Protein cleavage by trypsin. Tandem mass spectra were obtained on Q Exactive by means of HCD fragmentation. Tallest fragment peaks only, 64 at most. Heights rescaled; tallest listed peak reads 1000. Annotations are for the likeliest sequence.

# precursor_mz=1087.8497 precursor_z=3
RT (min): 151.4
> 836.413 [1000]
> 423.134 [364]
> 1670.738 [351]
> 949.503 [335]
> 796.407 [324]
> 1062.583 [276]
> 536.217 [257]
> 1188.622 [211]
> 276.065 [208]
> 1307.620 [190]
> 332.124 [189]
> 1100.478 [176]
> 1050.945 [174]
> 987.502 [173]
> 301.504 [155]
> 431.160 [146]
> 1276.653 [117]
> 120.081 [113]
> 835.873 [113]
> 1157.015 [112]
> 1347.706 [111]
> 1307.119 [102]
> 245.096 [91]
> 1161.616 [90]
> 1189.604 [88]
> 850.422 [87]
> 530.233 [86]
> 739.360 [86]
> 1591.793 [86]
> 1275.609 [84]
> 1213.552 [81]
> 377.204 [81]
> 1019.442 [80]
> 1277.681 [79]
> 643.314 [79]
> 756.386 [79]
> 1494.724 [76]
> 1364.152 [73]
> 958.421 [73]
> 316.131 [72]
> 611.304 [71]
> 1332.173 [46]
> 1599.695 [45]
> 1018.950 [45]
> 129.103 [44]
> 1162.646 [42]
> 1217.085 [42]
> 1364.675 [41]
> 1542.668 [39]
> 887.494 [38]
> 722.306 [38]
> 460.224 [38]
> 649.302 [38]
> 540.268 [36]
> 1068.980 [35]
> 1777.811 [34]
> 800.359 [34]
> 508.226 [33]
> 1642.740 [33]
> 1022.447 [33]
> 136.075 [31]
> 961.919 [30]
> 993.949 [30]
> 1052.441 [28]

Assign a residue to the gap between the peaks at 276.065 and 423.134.
The gap equals 147.069 and corresponds to phenylalanine (F), which has a residue mass of 147.068.

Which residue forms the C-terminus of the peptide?
That is lysine (K).

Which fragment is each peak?
377.20: y3 +TEK, 540.27: y4 +Y, 611.30: y5 +A, 739.36: y7 +GA, 836.41: y8 +P, 949.50: y9 +L, 1062.58: y10 +I, 1347.71: y13 +ADV, 1494.72: y14 +M[+15.9949], 1591.79: y15 +P, 796.41: y15 2+, 1307.12: y25 2+, 276.07: b2 +DC[+57.0215], 423.13: b3 +F, 536.22: b4 +I, 649.30: b5 +I, 722.31: b12 2+, 1542.67: b13 +V, 1599.70: b14 +G, 800.36: b14 2+, 1670.74: b15 +A, 835.87: b15 2+, 1050.95: b19 2+, 1100.48: b20 2+ +V, 1157.02: b21 2+ +I, 1213.55: b22 2+ +L, 129.10: y1-H2O, 1217.09: y24-NH3 2+, 1642.74: a15, 245.10: int PM[+15.9949], 316.13: int APM[+15.9949], 431.16: int PM[+15.9949]AD, 643.31: int PM[+15.9949]ADVI, 120.08: F immonium, 136.08: Y immonium, 1307.62: y25 2+ M+1

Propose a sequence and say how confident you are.
- DC[+57.0215]FIIYQGHHGDVGAPM[+15.9949]ADVILPGAAYTEK (confidence 99%)

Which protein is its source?
NADH-ubiquinone oxidoreductase 75 kDa subunit, mitochondrial (NDUFS1, A0A8V1AA37, Gallus gallus), residues 621 to 650; number of other genes with the same peptide: 3.

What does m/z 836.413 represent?
m/z 836.413 corresponds to y8, i.e. the last 8 residues (PGAAYTEK), charge 1+.

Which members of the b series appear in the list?
b2, b3, b4, b5, b12, b13, b14, b15, b19, b20, b21 and b22.

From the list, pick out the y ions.
y3, y4, y5, y7, y8, y9, y10, y13, y14, y15 and y25.